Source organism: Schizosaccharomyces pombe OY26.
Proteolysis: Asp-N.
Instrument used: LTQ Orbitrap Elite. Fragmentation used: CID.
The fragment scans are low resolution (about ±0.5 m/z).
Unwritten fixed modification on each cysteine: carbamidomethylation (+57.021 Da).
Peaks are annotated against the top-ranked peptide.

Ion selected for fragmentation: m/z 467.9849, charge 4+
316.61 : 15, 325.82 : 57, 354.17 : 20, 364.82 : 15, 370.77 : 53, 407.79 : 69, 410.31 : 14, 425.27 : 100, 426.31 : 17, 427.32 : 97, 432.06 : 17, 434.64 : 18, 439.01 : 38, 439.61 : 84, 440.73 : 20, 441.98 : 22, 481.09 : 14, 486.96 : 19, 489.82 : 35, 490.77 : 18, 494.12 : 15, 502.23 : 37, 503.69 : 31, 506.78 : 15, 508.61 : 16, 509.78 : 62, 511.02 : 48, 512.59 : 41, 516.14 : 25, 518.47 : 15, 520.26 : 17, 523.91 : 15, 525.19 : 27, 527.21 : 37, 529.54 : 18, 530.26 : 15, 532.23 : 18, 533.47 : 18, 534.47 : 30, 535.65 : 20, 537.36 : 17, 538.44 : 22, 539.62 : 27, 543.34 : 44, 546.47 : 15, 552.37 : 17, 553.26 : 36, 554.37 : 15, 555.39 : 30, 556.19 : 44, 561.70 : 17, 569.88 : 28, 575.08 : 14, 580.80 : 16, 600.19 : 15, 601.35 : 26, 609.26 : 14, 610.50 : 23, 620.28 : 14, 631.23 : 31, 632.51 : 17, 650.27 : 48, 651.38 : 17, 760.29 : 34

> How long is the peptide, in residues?
Peptide length = 15 residues.

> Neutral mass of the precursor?
It comes to 1867.910 Da, via (m/z − 1.00728) × 4.

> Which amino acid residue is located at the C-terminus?
Tyrosine [Y].

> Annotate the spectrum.
y3 +SRY: 425.27
y4 +K: 553.26
y5 +P: 650.27
y5++: 325.82
y8++ +KTV: 489.82
y9++ +M: 555.39
y9+++: 370.77
b4: 502.23
b5 +E: 631.23
b6 +E: 760.29
b10++: 610.50
y3 13C: 426.31
y4 13C: 554.37
y5 13C: 651.38

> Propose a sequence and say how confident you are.
1) DRTEEEMKTVPKSRY: almost certain, 99%

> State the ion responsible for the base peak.
The peak at m/z 425.27 comes from y3, that is, the last 3 residues (SRY), charge 1+.

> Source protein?
Glutamate--cysteine ligase (gcs1, Q09768), residues 369 to 383.

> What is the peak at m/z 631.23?
For m/z 631.23, the assignment is b5: the first 5 residues (DRTEE), charge 1+.

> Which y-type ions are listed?
y3, y4, y5, y8 and y9.